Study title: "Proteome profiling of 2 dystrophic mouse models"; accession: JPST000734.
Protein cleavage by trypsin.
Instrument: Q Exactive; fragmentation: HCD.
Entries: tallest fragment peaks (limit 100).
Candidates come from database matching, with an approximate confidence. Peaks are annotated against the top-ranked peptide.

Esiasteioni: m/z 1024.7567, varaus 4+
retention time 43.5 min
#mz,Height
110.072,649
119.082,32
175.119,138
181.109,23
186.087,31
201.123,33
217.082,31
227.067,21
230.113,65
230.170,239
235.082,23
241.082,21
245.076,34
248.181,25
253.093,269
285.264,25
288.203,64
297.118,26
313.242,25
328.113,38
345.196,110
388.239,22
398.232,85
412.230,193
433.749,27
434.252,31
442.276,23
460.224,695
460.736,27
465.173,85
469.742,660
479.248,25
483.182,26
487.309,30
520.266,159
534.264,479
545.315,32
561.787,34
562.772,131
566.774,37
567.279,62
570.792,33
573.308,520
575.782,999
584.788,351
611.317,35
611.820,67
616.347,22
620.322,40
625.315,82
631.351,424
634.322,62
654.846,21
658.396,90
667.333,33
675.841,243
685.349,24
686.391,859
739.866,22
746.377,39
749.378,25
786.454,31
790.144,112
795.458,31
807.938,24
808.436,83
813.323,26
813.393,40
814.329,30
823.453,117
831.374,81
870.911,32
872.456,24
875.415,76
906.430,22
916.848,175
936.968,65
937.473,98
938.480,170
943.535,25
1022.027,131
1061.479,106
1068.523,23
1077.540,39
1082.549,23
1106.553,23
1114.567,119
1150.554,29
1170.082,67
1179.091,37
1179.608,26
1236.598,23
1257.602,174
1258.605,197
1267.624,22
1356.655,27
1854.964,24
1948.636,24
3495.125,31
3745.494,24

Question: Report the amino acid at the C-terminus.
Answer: Arginine, i.e. R.

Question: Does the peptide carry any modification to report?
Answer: Yes. Mods: a TMT 6/10/11-plex tag on the N-terminus and a TMT 6/10/11-plex tag on K21.

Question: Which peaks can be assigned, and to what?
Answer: 110.07 [imm H] | 175.12 [y1+] | 186.09 [int QG] | 201.12 [int TV] | 217.08 [int DE-CO] | 227.07 [int DE-H2O] | 230.11 [int TQ] | 230.17 [whole tag] | 245.08 [int DE] | 253.09 [int HD] | 288.20 [y2+] | 345.20 [b1+] | 412.23 [b5++] | 460.22 [b2+] | 460.74 [b6-H2O++] | 469.74 [b6++] | 483.18 [int HDET] | 487.31 [int EK(+229.16)] | 534.26 [b7++] | 545.32 [a3+] | 573.31 [b3+] | 575.78 [b8-H2O++] | 584.79 [b8++] | 616.35 [int EEK(+229.16)] | 625.32 [b9-H2O++] | 631.35 [y5+] | 634.32 [b9++] | 658.40 [a4+] | 675.84 [b10-H2O++] | 686.39 [b4+] | 739.87 [b11-H2O++] | 746.38 [y6+] | 795.46 [a5+] | 807.94 [y12++] | 813.39 [b12++] | 823.45 [b5+] | 870.91 [b13++] | 872.46 [y13++] | 875.42 [y7+] | 936.97 [y14++] | 937.47 [y14++ isotope] | 938.48 [b6+] | 1022.03 [y16++] | 1061.48 [y9+] | 1077.54 [y17-NH3++] | 1114.57 [y18++] | 1150.55 [b8-H2O+] | 1170.08 [y19-NH3++] | 1257.60 [y11+] | 1258.61 [y11+ isotope] | 1267.62 [b9+]

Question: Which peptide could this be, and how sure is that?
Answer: (+229.16)-DDILHDETVTQEDQGQGLEEK(+229.16)PVGEEDSQQLR (99%)

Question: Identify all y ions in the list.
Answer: y1, y2, y5, y6, y7, y9, y11, y12, y13, y14, y16 and y18.